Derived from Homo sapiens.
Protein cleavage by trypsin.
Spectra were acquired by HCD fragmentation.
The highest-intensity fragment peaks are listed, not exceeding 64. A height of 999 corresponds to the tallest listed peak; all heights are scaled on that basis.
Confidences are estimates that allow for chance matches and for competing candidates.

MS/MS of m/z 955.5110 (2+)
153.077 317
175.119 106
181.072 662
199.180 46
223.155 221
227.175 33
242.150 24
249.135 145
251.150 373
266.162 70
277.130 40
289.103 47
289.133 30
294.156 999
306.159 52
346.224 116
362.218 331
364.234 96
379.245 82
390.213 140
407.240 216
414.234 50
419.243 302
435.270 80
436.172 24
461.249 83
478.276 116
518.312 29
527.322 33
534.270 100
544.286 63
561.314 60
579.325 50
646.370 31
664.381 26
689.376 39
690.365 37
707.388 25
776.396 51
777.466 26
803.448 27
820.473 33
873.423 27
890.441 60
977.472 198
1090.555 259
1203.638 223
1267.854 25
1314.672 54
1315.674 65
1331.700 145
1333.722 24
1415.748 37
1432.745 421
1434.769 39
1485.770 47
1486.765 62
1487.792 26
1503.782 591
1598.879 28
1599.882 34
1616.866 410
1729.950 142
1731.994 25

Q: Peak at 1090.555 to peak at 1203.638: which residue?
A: The peaks are 113.083 apart, matching leucine or isoleucine (L/I) with residue mass 113.084.

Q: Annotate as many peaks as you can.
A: y_1 +R 175.119 | y_2 +M 306.159 | y_3 +I 419.243 | y_4 +D 534.270 | y_6 +LE 776.396 | y_7 +N 890.441 | y_8 +S 977.472 | y_9 +L 1090.555 | y_10 +L 1203.638 | y_11 +Q 1331.700 | y_12 +T 1432.745 | y_13 +A 1503.782 | y_14 +I 1616.866 | y_15 +L 1729.950 | b_1 +[+43.0058]-H 181.072 | b_2 +L 294.156 | b_3 +I 407.240 | b_4 +A 478.276 | b_5 +T 579.325 | b_6 +Q 707.388 | b_7 +L 820.473 | y_2-NH3 289.133 | y_11-NH3 1314.672 | y_13-H2O 1485.770 | y_13-NH3 1486.765 | b_5-H2O 561.314 | b_6-H2O 689.376 | a_1 153.077 | a_2 266.162 | a_3 379.245 | LI-CO internal 199.180 | LI internal 227.175 | QL internal 242.150 | IATQ internal 414.234 | y_11-NH3 13C 1315.674

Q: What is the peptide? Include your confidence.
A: [+43.0058]-HLIATQLLSNLEDIMR (confident, 99%)

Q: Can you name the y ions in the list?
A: y1, y2, y3, y4, y6, y7, y8, y9, y10, y11, y12, y13, y14 and y15.

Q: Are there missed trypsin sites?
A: None.